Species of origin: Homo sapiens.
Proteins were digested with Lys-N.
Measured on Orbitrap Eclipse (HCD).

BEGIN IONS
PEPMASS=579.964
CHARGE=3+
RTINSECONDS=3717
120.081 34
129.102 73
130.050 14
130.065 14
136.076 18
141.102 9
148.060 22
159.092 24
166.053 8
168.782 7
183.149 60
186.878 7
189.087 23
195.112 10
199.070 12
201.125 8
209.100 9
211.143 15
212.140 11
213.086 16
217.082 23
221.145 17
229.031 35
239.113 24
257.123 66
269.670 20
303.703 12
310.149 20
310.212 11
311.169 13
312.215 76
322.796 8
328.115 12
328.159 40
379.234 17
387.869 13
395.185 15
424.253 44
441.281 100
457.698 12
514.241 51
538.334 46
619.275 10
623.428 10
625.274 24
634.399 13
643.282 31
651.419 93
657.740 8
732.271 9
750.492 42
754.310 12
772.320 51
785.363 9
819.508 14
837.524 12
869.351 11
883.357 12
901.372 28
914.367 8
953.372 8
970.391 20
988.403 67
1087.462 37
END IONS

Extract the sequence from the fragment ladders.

Precursor (3+) at m/z 579.964: neutral mass 1736.870 Da.

y series read C-terminus first; origin at water plus a proton (19.018):
y2 257.123: +238.105 = a gap that may be H + T (this step gives no order)
y3 328.159: +71.036 = A
y4 514.241: +186.082 = W
y5 643.282: +129.041 = E
y6 772.320: +129.038 = E
y7 901.372: +129.052 = E
y8 988.403: +87.031 = S
y9 1087.462: +99.059 = V
Delta mass, final y ion to intact peptide (MH+): 650.42 = a gap that this step does not resolve

b ladder as read from the N-terminus, with a proton (1.007) as the base:
b(n) 441.281: +440.274 = a gap that this step does not resolve
b(n) 538.334: +97.053 = P
b(n) 651.419: +113.085 = L/I
b(n) 750.492: +99.073 = V
b(n) 837.524: +87.032 = S

Putting the steps together: (440.274 Da)PLVSEEEWA(238.105 Da). This is not a full sequence. Read L as L or I.

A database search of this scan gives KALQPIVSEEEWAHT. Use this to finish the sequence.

KALQ weighs 440.275, for the gap of 440.274.
HT weighs 238.107, for the gap of 238.105.
The whole peptide comes to 1736.873 Da, against 1736.870 measured.

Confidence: secure
Ion assignments: {"257.12": "y2", "328.16": "y3", "514.24": "y4", "643.28": "y5", "772.32": "y6", "901.37": "y7", "988.40": "y8", "1087.46": "y9", "441.28": "b4", "221.15": "b4++", "538.33": "b5", "269.67": "b5++", "651.42": "b6", "750.49": "b7", "837.52": "b8", "239.11": "y2-H2O", "310.15": "y3-H2O", "625.27": "y5-H2O", "754.31": "y6-H2O", "883.36": "y7-H2O", "970.39": "y8-H2O", "424.25": "b4-NH3", "212.14": "b4-H2O++", "634.40": "b6-NH3", "819.51": "b8-H2O", "623.43": "a6", "183.15": "internal PI-CO", "189.09": "internal SE-CO", "199.07": "internal SE-H2O", "211.14": "internal PI", "217.08": "internal SE", "310.21": "internal PIV", "395.19": "internal WAH", "159.09": "immonium W"}